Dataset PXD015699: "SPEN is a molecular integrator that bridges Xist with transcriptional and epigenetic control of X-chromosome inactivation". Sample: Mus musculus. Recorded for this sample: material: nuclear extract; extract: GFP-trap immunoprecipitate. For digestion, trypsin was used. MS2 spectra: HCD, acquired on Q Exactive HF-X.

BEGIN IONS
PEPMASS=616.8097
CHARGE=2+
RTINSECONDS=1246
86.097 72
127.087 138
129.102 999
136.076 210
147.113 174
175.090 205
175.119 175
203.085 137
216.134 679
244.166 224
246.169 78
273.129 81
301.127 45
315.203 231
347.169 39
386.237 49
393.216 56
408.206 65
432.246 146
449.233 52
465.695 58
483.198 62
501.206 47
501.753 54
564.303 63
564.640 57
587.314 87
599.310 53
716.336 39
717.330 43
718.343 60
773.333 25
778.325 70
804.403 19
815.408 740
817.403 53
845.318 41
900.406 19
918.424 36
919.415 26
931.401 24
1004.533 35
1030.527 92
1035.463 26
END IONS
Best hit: AMSKPMGGSAPAK
Chance of being right: 0.99
Mods: none; Error: -0.4 ppm; Explained intensity: 51%; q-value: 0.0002; Protein match: Cytoskeleton-associated protein 5 (Ckap5, A2AGT5); Position in protein: 1090-1102; Species: Mus musculus; Neutral mass: 1231.605 Da; Residues whose order the peaks leave open: A1-M2, S3-K4, G7-S9, P11-A12
Fragment annotation:
129.102,y1-H2O
147.113,y1
175.090,a2
203.085,b2
315.203,y3
386.237,y4
408.206,y9^2
587.314,y7
718.343,y8
815.408,y9
900.406,b10-H2O
918.424,b10
1030.527,y11